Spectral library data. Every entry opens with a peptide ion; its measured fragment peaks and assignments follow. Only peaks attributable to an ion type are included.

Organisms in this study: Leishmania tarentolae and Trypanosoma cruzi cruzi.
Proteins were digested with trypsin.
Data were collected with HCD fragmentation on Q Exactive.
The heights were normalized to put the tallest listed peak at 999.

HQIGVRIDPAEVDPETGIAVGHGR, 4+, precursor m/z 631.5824
175.119 342 y1
232.141 115 y2
249.099 234 b2-17
266.125 300 b2
369.199 165 y3
426.222 549 y4
512.239 117 int(PAEVD)
525.292 490 y5
596.326 999 y6
608.829 118 b11(2+)
715.874 129 b13(2+)
766.432 441 y8
867.477 346 y9
919.514 130 b8
1093.583 198 y11
Certainty: confident, 99%

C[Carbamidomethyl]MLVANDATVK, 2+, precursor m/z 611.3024
86.097 281 imm. L/I
129.102 137 y1-18
130.086 68 y1-17
133.043 182 a1
147.113 133 y1
246.181 74 y2
264.083 803 a2
292.078 999 b2
301.114 52 int(AND)
347.229 116 y3
377.167 63 a3
405.162 528 b3
418.265 142 y4
533.293 60 y5
647.339 133 y6
718.372 561 y7
817.442 454 y8
930.525 509 y9
Certainty: confident, 99%